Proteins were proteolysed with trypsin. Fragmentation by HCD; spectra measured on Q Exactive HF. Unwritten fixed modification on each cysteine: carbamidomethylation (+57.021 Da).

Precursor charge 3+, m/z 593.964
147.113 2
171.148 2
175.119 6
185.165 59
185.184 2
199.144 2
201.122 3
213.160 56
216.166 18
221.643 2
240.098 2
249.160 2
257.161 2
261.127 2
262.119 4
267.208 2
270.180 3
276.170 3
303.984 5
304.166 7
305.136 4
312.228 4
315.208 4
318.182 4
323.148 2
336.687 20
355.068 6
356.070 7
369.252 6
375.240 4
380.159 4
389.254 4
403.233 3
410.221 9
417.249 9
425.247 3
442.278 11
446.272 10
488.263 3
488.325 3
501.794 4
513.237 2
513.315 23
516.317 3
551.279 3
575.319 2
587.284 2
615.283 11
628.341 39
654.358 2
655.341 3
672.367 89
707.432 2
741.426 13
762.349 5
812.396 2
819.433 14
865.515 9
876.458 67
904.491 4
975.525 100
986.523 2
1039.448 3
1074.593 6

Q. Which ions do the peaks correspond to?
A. y1 = 175.119, y4^2 = 221.643, y5^2 = 257.161, b2 = 261.127, y4-NH3 = 425.247, y4 = 442.278, y5 = 513.315, b6-CH4SO = 551.279, a6 = 587.284, b6 = 615.283, y6 = 628.341, y7 = 741.426, b7 = 762.349, b8-CH4SO = 812.396, y8 = 904.491, b9 = 1039.448

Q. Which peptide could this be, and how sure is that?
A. {"IM[Oxidation]EGPAFNYLDAPAVR": 0.99}

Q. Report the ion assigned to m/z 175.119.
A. m/z 175.119 is identified as y1, representing the last residue (R), charge 1+.

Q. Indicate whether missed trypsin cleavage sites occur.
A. None.